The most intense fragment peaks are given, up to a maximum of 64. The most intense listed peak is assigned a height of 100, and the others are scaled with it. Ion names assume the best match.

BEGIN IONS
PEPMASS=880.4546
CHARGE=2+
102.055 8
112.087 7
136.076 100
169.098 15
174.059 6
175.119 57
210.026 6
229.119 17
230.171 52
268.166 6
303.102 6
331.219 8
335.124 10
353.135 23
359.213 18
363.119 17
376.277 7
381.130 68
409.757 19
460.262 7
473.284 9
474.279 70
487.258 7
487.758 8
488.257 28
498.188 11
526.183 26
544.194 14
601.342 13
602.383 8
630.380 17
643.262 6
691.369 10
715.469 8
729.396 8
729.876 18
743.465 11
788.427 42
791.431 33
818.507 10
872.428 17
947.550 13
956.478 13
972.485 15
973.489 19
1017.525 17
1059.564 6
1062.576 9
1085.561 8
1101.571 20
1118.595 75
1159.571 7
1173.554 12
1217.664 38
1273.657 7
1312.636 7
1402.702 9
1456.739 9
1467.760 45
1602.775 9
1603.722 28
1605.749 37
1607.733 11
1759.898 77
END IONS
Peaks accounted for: [(175.119, "y(1) +R"), (788.427, "y(7)"), (1159.571, "y(10) +QQD"), (359.213, "b(1) +(+229.16)-E"), (488.257, "b(2) +E"), (601.342, "b(3) +L"), (729.396, "b(4) +Q"), (972.485, "b(6) +QD"), (1085.561, "b(7) +L"), (1456.739, "b(11)"), (331.219, "a(1)"), (460.262, "a(2)"), (1759.898, "prec"), (102.055, "imm(E)"), (112.087, "imm(R-NH3)"), (230.171, "intact tag")]
Ranking:
#1 (+229.16)-EELQQDLQGSVER (prob. 0.99)
Modifications: a TMT 6/10/11-plex tag on the N-terminus
Matched intensity: 28%
Bond coverage: 8 of 12
Organism: Homo sapiens
Neutral mass: 1758.895 Da

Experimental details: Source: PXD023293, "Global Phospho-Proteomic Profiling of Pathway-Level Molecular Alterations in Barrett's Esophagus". The sample was prepared from Homo sapiens. Sample details: material: esophageal biopsy; multiplexed: Barrett's esophagus, paired adjacent normal and non-Barrett's control biopsies. Cleaved with trypsin. The instrument in this experiment was Q Exactive HF-X. The peak lists were processed by MaxQuant, which moves fragments of known charge to their 1+ m/z.